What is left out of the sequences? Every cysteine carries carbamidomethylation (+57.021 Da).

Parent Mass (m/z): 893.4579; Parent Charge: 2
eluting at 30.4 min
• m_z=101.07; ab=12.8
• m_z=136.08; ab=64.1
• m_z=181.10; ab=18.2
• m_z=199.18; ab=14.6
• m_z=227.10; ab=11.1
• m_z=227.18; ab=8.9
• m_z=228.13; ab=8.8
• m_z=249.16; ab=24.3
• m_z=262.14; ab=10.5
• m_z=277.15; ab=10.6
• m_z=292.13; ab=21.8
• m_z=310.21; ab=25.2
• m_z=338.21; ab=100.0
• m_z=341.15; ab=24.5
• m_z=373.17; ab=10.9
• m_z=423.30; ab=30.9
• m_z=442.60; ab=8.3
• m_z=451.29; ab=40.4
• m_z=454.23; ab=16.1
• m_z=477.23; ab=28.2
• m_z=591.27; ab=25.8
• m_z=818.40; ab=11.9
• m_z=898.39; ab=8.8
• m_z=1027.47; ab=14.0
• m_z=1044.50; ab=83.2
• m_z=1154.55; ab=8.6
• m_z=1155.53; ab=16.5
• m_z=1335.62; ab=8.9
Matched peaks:
101.07: immonium Q
136.08: immonium Y
199.18: int. II-CO
227.10: int. PE
227.18: int. II
228.13: int. NL
249.16: int. IY-CO
262.14: y(2)
277.15: int. IY
292.13: int. YQ
310.21: a(3)
338.21: b(3)
341.15: int. PEN
373.17: y(3)-NH3
423.30: a(4)
451.29: b(4)
454.23: int. PENL
477.23: y(4)
591.27: y(5)
818.40: y(7)
1027.47: y(9)-NH3
1044.50: y(9)
1154.55: y(10)-H2O
1155.53: y(10)-NH3
1335.62: y(11)
Peptide call: (-17.03)-QIIIYQPENLNSQDK (0.99)
PTMs: cyclisation to pyroglutamate on the N-terminus; Theoretical neutral mass: 1784.8945 Da; Mass error: +3.8 ppm; Intensity explained: 95%; Bonds covered: 7 of 14; Residues the ladder does not order: Q1-I3, Y5-Q6, P7-E8, N9-L10, S12-Q13, D14-K15

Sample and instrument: Proteolysis: trypsin. Analysis was carried out on Q Exactive.